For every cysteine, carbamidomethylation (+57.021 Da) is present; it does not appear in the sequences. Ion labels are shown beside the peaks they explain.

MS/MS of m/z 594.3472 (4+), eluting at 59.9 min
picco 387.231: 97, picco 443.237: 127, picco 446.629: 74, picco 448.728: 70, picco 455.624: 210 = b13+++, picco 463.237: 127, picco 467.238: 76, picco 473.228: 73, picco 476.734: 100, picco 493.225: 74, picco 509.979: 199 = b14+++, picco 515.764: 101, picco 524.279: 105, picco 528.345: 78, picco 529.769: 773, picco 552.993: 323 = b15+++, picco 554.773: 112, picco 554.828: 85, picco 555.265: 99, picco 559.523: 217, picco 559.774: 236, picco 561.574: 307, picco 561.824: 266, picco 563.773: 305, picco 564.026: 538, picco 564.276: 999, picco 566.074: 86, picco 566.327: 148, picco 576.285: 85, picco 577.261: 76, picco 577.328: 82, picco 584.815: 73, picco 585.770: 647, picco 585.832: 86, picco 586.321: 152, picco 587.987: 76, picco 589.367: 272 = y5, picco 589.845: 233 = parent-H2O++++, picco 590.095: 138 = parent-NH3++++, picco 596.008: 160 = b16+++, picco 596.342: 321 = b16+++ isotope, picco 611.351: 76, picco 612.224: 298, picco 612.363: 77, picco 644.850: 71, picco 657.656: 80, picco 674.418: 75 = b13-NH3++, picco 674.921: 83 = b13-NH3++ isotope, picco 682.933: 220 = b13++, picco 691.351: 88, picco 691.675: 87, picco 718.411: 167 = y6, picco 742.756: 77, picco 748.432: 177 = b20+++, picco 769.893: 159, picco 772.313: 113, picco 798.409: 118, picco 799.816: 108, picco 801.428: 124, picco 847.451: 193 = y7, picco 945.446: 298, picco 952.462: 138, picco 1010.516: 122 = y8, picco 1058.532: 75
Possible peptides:
#1 ARRGGVKRISGLIYEETRTVL: fairly confident
Modifications: none
Chemical formula: C103H180N34O30
Calculated monoisotopic mass: 2373.3605 Da
Backbone bonds with an ion: 5 of 20
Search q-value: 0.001
Order not shown by the fragments: A1-I13, T17-V20

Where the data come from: organism=Chlamydomonas reinhardtii. Conditions of this sample: run type: fraction series; strain: UTEX 90; material: whole-cell native extract; treatment: DSSO crosslinking (0.5 mM, 1 hour); extract: size exclusion chromatography fraction of native extract; fraction: SEC fraction 15. Protein cleavage by chymotrypsin. Mass spectrometer: Orbitrap Fusion Lumos. Fragmentation method: CID.